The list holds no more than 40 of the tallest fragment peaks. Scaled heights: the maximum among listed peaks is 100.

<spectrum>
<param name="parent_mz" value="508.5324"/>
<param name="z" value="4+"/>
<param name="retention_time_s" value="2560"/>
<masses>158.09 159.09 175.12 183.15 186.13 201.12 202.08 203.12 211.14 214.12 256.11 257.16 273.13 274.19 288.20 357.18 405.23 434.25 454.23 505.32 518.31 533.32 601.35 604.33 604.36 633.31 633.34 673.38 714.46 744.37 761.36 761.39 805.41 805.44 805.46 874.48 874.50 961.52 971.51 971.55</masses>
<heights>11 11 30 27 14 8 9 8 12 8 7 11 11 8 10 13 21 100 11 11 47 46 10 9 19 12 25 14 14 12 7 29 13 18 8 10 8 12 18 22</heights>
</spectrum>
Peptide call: [iTRAQ8plex]-EVASNVGVPLQDLMVR, probability 0.99
Molecular formula: C81[13C]7H151N24[15N]O27S | Matched intensity: 79% | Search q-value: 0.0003 | Protein match: Aspartyl aminopeptidase (DNPEP, A0ABI7XXC0) | Protein's organism: Felis catus | Observed mass: 2030.100 Da | Order not fixed by the main ion series: S4-N5, V6-G7
Peak identities:
434.25: b(1)
518.31: y(4)
533.32: b(2)
175.12: y(1)
761.39: y(6)
183.15: int(PL-CO)
633.34: y(5)
971.55: y(8)
405.23: y(3)
604.36: b(3)
805.44: b(5)
673.38: b(4)-H2O
186.13: int(NV-CO)
357.18: int(LQD)
211.14: int(PL)
961.52: b(7)
744.37: y(6)-NH3
505.32: a(2)
158.09: y(1)-NH3
257.16: y(2)-NH3
454.23: int(PLQD)
874.48: y(7)
202.08: int(SN)
214.12: int(NV)
203.12: y(3) 2+
274.19: y(2)

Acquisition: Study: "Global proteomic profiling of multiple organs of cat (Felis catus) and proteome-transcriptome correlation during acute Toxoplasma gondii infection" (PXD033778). Origin (species): Felis catus. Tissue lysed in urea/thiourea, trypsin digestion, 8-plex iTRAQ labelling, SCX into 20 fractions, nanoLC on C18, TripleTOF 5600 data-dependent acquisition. The sample: time: 7 days post-infection. Cleavage enzyme: trypsin. The instrument used was TripleTOF 5600.